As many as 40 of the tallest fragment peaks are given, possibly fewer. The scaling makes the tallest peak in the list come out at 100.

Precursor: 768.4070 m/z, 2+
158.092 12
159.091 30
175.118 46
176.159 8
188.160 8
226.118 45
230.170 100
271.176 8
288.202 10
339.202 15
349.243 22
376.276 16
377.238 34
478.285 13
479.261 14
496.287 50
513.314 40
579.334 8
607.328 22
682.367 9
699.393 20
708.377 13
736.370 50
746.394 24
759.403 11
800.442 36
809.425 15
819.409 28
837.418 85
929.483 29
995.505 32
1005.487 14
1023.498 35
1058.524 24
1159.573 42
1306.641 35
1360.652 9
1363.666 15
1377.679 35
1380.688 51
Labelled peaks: 158.09 (y1-17); 159.09 (Imm-W); 175.12 (y1); 226.12 (internal-PQ); 230.17 (whole tag); 271.18 (y2-17); 288.20 (y2); 339.20 (internal-PQI); 349.24 (a1); 377.24 (b1); 478.29 (b2); 496.29 (y4-17); 513.31 (y4); 579.33 (a3); 607.33 (b3); 682.37 (y5-17); 699.39 (y5); 708.38 (a4); 736.37 (b4); 759.40 (parent-18^2); 800.44 (y6); 809.43 (a5); 819.41 (b5-18); 837.42 (b5); 929.48 (y7); 995.51 (a6); 1005.49 (b6-18); 1023.50 (b6); 1058.52 (y8); 1159.57 (y9)
Best match: [+229.1629]-FTEETWPQIR
Confidence: 99%
Chemical formula: C68[13C]4H107N16[15N]O20
Monoisotopic mass: 1534.7983 Da
Error: +0.8 ppm
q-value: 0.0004
Observed mass: 1534.799 Da
Order not fixed by the main ion series: P7-Q8

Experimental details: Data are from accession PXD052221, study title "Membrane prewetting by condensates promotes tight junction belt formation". The biological material was derived from Canis lupus familiaris. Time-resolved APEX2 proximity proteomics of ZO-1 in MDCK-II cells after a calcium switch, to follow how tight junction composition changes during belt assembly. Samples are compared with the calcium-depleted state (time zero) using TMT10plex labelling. Sample details: strain: MDCK-II. Cleaved with trypsin. The experiment used Orbitrap Fusion Lumos as its mass spectrometer.